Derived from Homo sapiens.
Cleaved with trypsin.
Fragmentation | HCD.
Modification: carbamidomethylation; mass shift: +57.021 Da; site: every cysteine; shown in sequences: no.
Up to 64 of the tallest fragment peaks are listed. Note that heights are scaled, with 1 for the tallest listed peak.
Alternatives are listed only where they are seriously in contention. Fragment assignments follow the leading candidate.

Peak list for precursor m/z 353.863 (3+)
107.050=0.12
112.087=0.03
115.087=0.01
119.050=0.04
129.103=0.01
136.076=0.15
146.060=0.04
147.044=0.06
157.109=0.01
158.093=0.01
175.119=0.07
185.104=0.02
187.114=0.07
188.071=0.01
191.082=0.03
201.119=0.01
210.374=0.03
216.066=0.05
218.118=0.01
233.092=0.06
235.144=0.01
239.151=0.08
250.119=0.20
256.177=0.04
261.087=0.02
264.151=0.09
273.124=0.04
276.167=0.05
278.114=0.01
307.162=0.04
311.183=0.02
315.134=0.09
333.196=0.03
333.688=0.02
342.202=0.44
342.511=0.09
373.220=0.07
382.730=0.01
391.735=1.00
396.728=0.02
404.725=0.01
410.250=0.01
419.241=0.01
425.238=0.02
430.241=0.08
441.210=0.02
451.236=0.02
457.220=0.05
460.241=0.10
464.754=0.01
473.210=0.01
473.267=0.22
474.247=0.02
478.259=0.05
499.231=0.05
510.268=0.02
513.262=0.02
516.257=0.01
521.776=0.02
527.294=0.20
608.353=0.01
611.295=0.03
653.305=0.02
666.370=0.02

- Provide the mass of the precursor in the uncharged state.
  It comes to 1058.567 Da, via (m/z − 1.00728) × 3.

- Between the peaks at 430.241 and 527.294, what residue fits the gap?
  They sit 97.053 apart, and that matches proline (P) (residue mass 97.053).

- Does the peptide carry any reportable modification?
  No, nothing to report.

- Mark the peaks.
  y7(2+) 391.735 | y6(2+) 342.202 | y8(2+) 473.267 | y5 527.294 | a2 250.119 | Imm-Y 136.076 | y5(2+) 264.151 | y4 430.241 | y3 373.220 | y3(2+) 187.114 | y1 175.119 | y2 276.167 | internal VR 256.177 | b5-NH3(2+) 307.162 | y6-H2O(2+) 333.196 | Imm-R-NH3 112.087 | y5-NH3 510.268 | y6-NH3(2+) 333.688 | internal RPG 311.183 | b2-NH3 261.087 | y6-NH3 666.370 | y1-H2O 157.109 | y7-H2O(2+) 382.730 | b2 278.114 | internal YVR 419.241 | y1-NH3 158.093 | b4-NH3 516.257 | internal VRPG 410.250 | y8-NH3(2+) 464.754

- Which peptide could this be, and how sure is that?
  {"NYVRPGPTR": "confident"}

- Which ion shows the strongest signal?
  That's y7(2+) at m/z 391.735, in other words the last 7 residues (VRPGPTR), charge 2+.

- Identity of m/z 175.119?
  m/z 175.119 = y1; the last residue (R), charge 1+.

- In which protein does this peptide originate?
  DNA mismatch repair protein Mlh3 (MLH3, Q9UHC1), residues 629 to 637.

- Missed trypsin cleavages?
  Missed sites: 0.